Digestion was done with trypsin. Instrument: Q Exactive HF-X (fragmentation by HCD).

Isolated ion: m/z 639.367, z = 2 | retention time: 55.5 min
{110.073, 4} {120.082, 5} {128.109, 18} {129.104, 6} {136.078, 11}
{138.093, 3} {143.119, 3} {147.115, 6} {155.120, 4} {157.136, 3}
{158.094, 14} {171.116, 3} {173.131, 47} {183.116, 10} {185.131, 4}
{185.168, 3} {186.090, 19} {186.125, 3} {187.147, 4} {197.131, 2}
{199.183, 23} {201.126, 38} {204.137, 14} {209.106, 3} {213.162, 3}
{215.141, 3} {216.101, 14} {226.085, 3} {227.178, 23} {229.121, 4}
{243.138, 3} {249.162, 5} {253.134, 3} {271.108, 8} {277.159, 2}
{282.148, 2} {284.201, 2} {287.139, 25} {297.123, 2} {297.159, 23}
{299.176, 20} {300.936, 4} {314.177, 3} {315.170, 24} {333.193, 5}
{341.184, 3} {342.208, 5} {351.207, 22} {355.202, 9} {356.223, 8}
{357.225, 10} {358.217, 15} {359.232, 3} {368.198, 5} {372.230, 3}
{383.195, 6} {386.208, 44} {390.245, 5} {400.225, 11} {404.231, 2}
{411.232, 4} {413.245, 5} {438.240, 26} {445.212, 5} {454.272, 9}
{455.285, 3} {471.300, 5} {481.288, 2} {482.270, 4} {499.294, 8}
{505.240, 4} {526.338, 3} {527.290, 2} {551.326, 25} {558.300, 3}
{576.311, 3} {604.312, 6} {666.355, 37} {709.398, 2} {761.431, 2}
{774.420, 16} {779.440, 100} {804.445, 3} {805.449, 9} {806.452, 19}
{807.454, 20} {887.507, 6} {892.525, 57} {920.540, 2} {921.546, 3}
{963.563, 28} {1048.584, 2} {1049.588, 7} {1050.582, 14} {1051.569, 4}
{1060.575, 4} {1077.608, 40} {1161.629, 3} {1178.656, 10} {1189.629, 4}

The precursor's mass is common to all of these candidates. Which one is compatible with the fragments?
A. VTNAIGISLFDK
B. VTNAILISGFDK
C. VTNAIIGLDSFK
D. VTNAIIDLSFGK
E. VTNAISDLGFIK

D; VTNAIIDLSFGK. Count the b and y ions that match: 11 for A, 12 for B, 12 for C, 15 for D and 11 for E.

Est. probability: 99%
Peaks accounted for:
147.115 → y(1)
204.137 → y(2)
351.207 → y(3)
438.240 → y(4)
551.326 → y(5)
666.355 → y(6)
779.440 → y(7)
892.525 → y(8)
963.563 → y(9)
1077.608 → y(10)
1178.656 → y(11)
201.126 → b(2)
315.170 → b(3)
386.208 → b(4)
499.294 → b(5)
129.104 → y(1)-H2O
186.125 → y(2)-H2O
761.431 → y(7)-H2O
1060.575 → y(10)-NH3
1161.629 → y(11)-NH3
183.116 → b(2)-H2O
297.159 → b(3)-H2O
368.198 → b(4)-H2O
481.288 → b(5)-H2O
482.270 → b(5)-NH3
709.398 → b(7)-H2O
173.131 → a(2)
471.300 → a(5)
157.136 → AI-CO internal
158.094 → NA-CO internal
185.131 → AI internal
186.090 → NA internal
216.101 → TN internal
229.121 → ID internal
287.139 → TNA internal
299.176 → NAI internal
342.208 → IID internal
400.225 → TNAI internal
413.245 → AIID internal
120.082 → immonium F
Likely also present: LLYIGIVGDTGR [z=2] - b(2) 227.178, y(3) 333.193, b(3) 390.245, y(5) 505.240, y(6) 604.312, y(8) 774.420, y(9) 887.507